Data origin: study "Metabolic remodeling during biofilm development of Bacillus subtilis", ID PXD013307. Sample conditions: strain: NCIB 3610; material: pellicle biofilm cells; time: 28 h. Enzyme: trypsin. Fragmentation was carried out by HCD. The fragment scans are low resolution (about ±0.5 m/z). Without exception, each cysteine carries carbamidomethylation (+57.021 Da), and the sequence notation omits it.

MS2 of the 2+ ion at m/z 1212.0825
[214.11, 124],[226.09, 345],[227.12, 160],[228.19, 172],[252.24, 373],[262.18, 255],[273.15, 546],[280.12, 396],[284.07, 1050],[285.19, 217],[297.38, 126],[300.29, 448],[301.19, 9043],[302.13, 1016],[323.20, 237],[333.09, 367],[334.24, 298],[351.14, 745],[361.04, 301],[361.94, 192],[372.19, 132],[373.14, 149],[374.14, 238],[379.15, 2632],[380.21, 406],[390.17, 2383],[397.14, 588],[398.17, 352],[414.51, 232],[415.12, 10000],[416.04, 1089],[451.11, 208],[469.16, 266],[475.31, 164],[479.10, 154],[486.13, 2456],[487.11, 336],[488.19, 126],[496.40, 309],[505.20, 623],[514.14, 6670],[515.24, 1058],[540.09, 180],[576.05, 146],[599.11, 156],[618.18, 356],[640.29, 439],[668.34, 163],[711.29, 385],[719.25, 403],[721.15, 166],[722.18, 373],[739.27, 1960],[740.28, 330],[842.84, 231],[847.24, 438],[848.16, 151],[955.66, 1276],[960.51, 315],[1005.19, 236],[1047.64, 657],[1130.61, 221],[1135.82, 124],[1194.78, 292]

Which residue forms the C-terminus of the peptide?
R = arginine.

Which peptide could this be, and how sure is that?
1. YHNVPGAPEFTYSIQTIDQSR (confidence 0.99)

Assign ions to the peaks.
ion	m/z
y2	262.18
y3	390.17
y4	505.20
y5	618.18
y6	719.25
y7	847.24
y8	960.51
y9	1047.64
y14++	842.84
y17++	955.66
y18++	1005.19
y20++	1130.61
b2	301.19
b3	415.12
b4	514.14
b7	739.27
b2-NH3	284.07
b3-H2O	397.14
b7-NH3	722.18
a2	273.15
a4	486.13
a6	640.29
a7	711.29
b3 13C	416.04
b4 13C	515.24
b7 13C	740.28
y7 13C	848.16

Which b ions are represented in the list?
b2, b3, b4 and b7.